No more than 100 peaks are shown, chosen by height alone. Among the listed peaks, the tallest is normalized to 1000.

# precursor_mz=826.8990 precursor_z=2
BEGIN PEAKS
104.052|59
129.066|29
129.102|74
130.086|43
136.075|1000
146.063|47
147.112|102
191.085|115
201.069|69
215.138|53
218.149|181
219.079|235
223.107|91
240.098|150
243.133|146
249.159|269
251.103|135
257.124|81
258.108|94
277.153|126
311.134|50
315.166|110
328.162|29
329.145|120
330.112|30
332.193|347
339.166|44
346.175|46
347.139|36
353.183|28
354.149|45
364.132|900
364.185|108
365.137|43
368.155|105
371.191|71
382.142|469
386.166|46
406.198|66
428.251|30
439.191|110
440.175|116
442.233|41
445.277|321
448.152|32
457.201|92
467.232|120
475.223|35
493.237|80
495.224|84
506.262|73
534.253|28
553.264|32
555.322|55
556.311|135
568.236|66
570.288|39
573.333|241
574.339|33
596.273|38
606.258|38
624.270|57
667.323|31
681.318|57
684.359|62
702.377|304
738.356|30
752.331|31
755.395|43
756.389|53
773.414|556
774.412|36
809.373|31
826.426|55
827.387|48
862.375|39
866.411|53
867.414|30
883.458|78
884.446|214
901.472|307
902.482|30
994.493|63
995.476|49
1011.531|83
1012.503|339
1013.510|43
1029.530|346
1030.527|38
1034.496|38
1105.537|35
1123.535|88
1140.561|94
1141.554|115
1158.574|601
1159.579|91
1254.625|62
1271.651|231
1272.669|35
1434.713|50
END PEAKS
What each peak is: 147.112: y1 | 218.149: y2 | 332.193: y3 | 445.277: y4 | 573.333: y5 | 702.377: y6 | 773.414: y7 | 901.472: y8 | 1029.530: y9 | 1158.574: y10 | 1271.651: y11 | 1434.713: y12 | 219.079: b2 | 382.142: b3 | 495.224: b4 | 624.270: b5 | 752.331: b6 | 129.102: y1-H2O | 130.086: y1-NH3 | 315.166: y3-NH3 | 428.251: y4-NH3 | 556.311: y5-NH3 | 684.359: y6-H2O | 755.395: y7-H2O | 756.389: y7-NH3 | 883.458: y8-H2O | 884.446: y8-NH3 | 442.233: y8-H2O^2 | 1012.503: y9-NH3 | 506.262: y9-H2O^2 | 1140.561: y10-H2O | 1141.554: y10-NH3 | 1254.625: y11-NH3 | 201.069: b2-H2O | 364.132: b3-H2O | 606.258: b5-H2O | 862.375: b7-H2O | 191.085: a2 | 354.149: a3 | 467.232: a4 | 596.273: a5 | 215.138: internal-LE-CO | 223.107: internal-SY-CO | 240.098: internal-EQ-H2O | 243.133: internal-LE | 249.159: internal-YL-CO | 251.103: internal-SY | 257.124: internal-QQ | 258.108: internal-EQ | 277.153: internal-YL | 311.134: internal-QAE-H2O | 328.162: internal-QQA | 329.145: internal-QAE | 346.175: internal-SYL-H2O | 353.183: internal-LEQ-H2O | 364.185: internal-SYL | 368.155: internal-EQQ-H2O | 371.191: internal-LEQ | 386.166: internal-EQQ | 406.198: internal-YLE | 457.201: internal-EQQA | 534.253: internal-YLEQ | 104.052: imm. M | 136.075: imm. Y | 365.137: b3-H2O isotope | 574.339: y5 isotope | 774.412: y7 isotope | 902.482: y8 isotope | 1013.510: y9-NH3 isotope | 1030.527: y9 isotope | 1159.579: y10 isotope
First choice: MSYLEQQAEQLNAK [confident, 99%]
Formula: C70H113N19O25S
Error: -2.5 ppm
Backbone bonds with an ion: 12 of 13
Residues the ladder does not order: M1-S2

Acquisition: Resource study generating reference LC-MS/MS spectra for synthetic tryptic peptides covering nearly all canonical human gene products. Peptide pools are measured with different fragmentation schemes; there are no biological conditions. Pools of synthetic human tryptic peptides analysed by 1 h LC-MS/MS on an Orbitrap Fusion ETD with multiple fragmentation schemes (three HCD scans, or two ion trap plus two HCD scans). Acquired with HCD fragmentation. Source: synthetic peptides.